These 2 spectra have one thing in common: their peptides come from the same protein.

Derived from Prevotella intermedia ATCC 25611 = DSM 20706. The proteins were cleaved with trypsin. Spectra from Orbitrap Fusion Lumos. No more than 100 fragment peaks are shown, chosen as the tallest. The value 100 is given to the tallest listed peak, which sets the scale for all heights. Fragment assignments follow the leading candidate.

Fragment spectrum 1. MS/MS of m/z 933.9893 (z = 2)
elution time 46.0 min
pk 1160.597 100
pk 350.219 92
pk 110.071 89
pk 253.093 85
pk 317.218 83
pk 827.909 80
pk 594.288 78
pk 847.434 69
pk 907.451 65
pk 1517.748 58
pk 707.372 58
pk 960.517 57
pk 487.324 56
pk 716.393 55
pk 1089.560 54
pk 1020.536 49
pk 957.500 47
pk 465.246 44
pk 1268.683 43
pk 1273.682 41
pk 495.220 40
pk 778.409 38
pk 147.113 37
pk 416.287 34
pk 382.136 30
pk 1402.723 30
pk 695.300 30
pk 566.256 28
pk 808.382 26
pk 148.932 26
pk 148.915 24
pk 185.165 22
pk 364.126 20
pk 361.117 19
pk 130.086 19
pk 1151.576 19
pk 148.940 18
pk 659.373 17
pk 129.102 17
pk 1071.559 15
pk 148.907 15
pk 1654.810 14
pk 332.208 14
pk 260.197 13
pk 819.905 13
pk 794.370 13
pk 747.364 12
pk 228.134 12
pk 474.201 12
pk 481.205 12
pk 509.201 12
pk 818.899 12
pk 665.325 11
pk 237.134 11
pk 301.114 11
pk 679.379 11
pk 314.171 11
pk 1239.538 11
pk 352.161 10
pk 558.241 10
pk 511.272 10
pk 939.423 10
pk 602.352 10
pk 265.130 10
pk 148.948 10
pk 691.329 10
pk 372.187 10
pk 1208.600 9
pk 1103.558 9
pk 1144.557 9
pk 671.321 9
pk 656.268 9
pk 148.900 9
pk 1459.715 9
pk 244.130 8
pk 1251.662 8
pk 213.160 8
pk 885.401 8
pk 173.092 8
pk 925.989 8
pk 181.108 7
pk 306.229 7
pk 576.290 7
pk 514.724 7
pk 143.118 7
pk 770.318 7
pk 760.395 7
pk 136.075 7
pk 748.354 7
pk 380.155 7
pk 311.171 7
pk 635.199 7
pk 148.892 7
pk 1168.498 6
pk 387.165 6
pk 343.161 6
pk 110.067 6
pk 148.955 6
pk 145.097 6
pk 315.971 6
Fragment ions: {"147.11": "y1", "260.20": "y2", "317.22": "y3", "416.29": "y4", "487.32": "y5", "602.35": "y6", "659.37": "y7", "716.39": "y8", "847.43": "y9", "960.52": "y10", "1089.56": "y11", "1160.60": "y12", "1273.68": "y13", "1402.72": "y14", "1517.75": "y15", "1654.81": "y16", "827.91": "y16++", "213.16": "b2", "350.22": "b3", "465.25": "b4", "594.29": "b5", "707.37": "b6", "778.41": "b7", "907.45": "b8", "1020.54": "b9", "1151.58": "b10", "576.29": "b10++", "1208.60": "b11", "129.10": "y1-H2O", "130.09": "y1-NH3", "1071.56": "y11-H2O", "818.90": "y16-H2O++", "332.21": "b3-H2O", "760.40": "b7-H2O", "185.17": "a2", "679.38": "a6", "228.13": "internal AVG", "237.13": "internal VH", "253.09": "internal HD", "301.11": "internal GGDA", "314.17": "internal ELA", "343.16": "internal GDAV", "352.16": "internal VHD", "361.12": "internal MGGD", "364.13": "internal HDE-H2O", "382.14": "internal HDE", "481.21": "internal VHDE", "495.22": "internal HDEL", "110.07": "imm H"}
Interpretation: IVHDELAELMGGDAVGIK (highly likely)

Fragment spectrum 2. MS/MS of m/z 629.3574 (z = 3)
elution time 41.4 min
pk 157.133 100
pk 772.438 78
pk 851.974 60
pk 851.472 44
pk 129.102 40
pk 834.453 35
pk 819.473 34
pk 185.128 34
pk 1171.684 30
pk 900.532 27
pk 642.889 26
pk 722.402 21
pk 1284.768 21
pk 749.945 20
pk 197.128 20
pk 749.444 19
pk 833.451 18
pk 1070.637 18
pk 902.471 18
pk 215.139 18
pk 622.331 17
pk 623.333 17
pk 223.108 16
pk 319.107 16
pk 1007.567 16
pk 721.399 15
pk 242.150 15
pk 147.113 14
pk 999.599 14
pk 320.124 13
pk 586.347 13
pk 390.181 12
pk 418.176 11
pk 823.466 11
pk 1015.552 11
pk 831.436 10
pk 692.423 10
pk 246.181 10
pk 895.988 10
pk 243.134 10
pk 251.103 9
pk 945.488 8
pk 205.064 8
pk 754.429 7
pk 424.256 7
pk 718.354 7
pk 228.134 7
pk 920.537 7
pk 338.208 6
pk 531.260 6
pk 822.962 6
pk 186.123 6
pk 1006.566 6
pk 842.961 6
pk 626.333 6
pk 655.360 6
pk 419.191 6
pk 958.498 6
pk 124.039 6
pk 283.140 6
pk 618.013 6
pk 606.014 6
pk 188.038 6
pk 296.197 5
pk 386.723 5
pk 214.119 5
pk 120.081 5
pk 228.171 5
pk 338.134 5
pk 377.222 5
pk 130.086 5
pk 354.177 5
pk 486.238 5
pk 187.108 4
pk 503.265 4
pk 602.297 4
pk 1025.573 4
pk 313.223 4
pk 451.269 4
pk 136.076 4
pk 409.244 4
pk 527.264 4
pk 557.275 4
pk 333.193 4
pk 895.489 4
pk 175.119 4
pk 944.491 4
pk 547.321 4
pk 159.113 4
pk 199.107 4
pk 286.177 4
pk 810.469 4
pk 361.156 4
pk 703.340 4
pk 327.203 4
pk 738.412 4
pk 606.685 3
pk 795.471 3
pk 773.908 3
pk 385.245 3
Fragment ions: {"147.11": "y1", "246.18": "y2", "377.22": "y3", "772.44": "y7", "386.72": "y7++", "900.53": "y8", "999.60": "y9", "1070.64": "y10", "1171.68": "y11", "586.35": "y11++", "1284.77": "y12", "642.89": "y12++", "692.42": "y13++", "749.44": "y14++", "822.96": "y15++", "851.47": "y16++", "185.13": "b2", "242.15": "b3", "602.30": "b6", "129.10": "y1-H2O", "130.09": "y1-NH3", "228.17": "y2-H2O", "819.47": "y16-CH4SO++", "842.96": "y16-NH3++", "823.47": "b9-CH4SO", "157.13": "a2", "186.12": "internal NV-CO", "197.13": "internal LT-H2O", "205.06": "internal GM(ox)", "214.12": "internal NV", "215.14": "internal LT", "283.14": "internal PGQ", "286.18": "internal LTA", "319.11": "internal GM(ox)N", "327.20": "internal NVL", "361.16": "internal M(ox)NV", "385.25": "internal VLTA", "418.18": "internal GM(ox)NV", "527.26": "internal PGQLM", "626.33": "internal PGQLMV", "749.95": "y14++ iso1", "851.97": "y16++ iso1"}
Interpretation: ALGM(ox)NVLTAVKPGQLMVK (almost certain)
Another precursor seems to contribute: SYSVVVGSFGVR [z=2] - y1 175.12, b2 251.10, b3 338.13, y6 622.33, y7 721.40, y10 1006.57

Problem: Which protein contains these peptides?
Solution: Signal recognition particle protein (ffh, A0A2M8TPJ8).

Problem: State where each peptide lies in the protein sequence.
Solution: ALGMNVLTAVKPGQLMVK (59-76), IVHDELAELMGGDAVGIK (77-94).

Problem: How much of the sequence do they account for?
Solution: Coverage by residue: 36 of 450 (8%).